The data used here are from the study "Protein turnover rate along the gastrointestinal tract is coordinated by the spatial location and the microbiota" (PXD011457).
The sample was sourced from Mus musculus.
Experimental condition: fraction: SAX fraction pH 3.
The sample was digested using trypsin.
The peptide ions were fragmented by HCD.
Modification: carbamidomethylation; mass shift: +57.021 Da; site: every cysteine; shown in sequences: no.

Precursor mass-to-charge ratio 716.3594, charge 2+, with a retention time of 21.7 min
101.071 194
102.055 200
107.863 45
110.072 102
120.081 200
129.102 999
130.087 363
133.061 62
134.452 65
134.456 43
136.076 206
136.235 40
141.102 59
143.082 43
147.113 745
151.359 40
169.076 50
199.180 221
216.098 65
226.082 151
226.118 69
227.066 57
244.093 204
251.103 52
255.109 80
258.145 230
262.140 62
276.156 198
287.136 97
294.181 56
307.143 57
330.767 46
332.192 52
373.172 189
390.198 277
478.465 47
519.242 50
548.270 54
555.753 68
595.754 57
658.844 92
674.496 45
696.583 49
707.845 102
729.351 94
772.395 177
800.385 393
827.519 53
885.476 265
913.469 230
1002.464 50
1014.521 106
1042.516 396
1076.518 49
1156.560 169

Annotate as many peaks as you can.
y1+ +K (147.113), y2+ +E (276.156), y3+ +N (390.198), y4+ +E (519.242), y11++ (658.844), b6+ (729.351), b7+ +A (800.385), b8+ +L (913.469), b9+ +E (1042.516), b10+ +N (1156.560), y1-H2O+ (129.102), y1-NH3+ (130.087), y2-H2O+ (258.145), y3-NH3+ (373.172), b2-NH3+ (255.109), a7+ (772.395), a8+ (885.476), a9+ (1014.521), precursor-NH3++ (707.845), int SQ (216.098), int EN-H2O (226.082), int EN (244.093), int SQA (287.136), imm(Q) (101.071), imm(E) (102.055)

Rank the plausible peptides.
  DRELSQALENEK: high